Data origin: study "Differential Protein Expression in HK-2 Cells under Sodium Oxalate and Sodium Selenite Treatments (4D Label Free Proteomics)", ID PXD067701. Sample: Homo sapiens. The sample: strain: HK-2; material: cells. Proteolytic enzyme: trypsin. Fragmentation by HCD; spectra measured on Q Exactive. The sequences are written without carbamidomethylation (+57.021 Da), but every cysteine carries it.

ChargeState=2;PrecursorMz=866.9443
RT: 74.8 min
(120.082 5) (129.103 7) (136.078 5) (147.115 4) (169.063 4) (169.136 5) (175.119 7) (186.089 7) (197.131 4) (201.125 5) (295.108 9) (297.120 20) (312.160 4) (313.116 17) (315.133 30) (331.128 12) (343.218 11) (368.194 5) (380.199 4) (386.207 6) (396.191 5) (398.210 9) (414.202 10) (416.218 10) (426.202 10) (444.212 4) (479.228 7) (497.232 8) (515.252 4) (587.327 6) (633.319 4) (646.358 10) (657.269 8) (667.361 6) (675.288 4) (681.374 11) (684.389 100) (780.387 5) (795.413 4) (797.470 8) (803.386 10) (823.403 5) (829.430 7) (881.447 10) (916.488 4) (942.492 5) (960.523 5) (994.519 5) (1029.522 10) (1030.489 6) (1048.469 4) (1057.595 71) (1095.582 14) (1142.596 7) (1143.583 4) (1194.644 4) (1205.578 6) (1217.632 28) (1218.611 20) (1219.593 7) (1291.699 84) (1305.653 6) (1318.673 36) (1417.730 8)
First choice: AGDALYLSFNPPQPSR [85%]
Modifications: none
Monoisotopic mass: 1731.8580 Da
Bonds covered: 8 of 15
Protein match: Rho guanine nucleotide exchange factor 2 (ARHGEF2, Q92974)
Residues: 889-904
Species: Homo sapiens
Measured neutral mass: 1731.874 Da
Order taken from the database: A1-A4, P11-S15
Explained peaks: 120.082: Imm-F, 136.078: Imm-Y, 175.119: y1, 297.120: b4-H2O, 315.133: b4, 515.252: y9 2+, 681.374: y6, 795.413: y7, 942.492: y8, 1029.522: y9, 1142.596: y10, 1305.653: y11